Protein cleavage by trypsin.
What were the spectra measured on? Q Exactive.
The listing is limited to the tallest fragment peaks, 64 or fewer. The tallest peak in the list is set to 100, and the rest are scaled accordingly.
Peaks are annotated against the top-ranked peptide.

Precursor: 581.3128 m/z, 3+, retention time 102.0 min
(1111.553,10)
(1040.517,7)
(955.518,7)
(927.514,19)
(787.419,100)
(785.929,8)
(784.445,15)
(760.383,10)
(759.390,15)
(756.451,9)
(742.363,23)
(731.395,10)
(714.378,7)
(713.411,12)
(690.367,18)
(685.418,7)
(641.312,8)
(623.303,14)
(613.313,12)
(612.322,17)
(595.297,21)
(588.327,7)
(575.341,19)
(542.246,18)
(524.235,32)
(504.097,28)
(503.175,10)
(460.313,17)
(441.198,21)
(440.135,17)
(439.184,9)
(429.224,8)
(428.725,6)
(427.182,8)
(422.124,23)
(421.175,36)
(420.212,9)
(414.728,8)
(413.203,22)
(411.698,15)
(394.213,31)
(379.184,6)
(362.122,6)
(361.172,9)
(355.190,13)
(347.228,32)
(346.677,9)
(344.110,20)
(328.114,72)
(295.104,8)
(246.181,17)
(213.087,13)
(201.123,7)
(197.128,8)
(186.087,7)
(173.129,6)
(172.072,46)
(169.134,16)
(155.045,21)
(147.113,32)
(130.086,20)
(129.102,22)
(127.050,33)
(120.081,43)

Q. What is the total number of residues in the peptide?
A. Residue count: 16.

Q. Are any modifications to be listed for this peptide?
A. None to report.

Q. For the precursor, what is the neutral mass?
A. Applying (m/z − 1.00728) × 3 yields 1740.917 Da.

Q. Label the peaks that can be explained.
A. 787.419 (y7), 328.114 (internal-PDD), 172.072 (b2), 120.081 (imm. F), 524.235 (internal-PVPDD), 147.113 (y1), 347.228 (y3), 394.213 (y7(2+)), 742.363 (b7-NH3), 129.102 (y1-H2O), 595.297 (b6-NH3), 155.045 (b2-NH3), 441.198 (internal-PDDI), 130.086 (y1-NH3), 575.341 (y5), 927.514 (a9), 542.246 (internal-PDDIT), 690.367 (y6), 460.313 (y4), 246.181 (y2), 612.322 (b6), 169.134 (internal-PV-CO), 759.390 (b7), 213.087 (internal-PD), 731.395 (a7), 420.212 (b8-NH3(2+)), 427.182 (internal-VPDD), 197.128 (internal-PV), 641.312 (internal-PDDITV), 785.929 (y14(2+)), 201.123 (internal-TV), 955.518 (b9), 186.087 (internal-NA), 428.725 (b8(2+)), 173.129 (internal-TV-CO)

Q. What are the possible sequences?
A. GNANVRFPVPDDITVK
Assignment confidence: 0.99
Lower-ranked matches: none close

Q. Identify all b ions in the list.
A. b2, b6, b7, b8 and b9.

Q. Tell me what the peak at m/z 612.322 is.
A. Ion b6 is the peak at m/z 612.322: the first 6 residues (GNANVR), charge 1+.

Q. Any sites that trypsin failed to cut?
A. 1, located after R6.